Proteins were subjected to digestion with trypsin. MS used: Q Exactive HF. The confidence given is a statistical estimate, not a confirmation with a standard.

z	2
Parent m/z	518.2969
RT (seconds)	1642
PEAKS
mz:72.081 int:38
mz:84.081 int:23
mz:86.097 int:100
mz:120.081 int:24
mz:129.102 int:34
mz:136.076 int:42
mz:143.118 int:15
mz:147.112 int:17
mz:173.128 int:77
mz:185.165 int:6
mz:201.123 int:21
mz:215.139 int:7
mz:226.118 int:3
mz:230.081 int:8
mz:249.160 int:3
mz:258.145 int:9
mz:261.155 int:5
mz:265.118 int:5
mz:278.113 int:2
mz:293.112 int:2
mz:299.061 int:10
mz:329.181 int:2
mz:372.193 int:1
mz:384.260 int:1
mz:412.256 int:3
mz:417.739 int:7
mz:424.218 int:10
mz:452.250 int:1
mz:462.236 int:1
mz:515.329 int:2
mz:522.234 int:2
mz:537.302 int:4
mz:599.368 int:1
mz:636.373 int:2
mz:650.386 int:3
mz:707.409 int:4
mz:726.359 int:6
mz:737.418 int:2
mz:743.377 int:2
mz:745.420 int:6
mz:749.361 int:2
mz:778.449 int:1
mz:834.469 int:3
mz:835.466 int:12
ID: SLGAAVIYNK
Assignment confidence: 70%
Runners-up: SLGAALVYNK - 30%
Neutral mass: 1034.579 Da
Annotation, assuming the first: 147.112: y1 | 261.155: y2 | 424.218: y3 | 537.302: y4 | 636.373: y5 | 707.409: y6 | 778.449: y7 | 835.466: y8 | 201.123: b2 | 258.145: b3 | 329.181: b4 | 129.102: y1-H2O | 173.128: a2 | 278.113: int. YN | 72.081: immonium V | 84.081: immonium K-NH3 | 86.097: immonium L/I | 136.076: immonium Y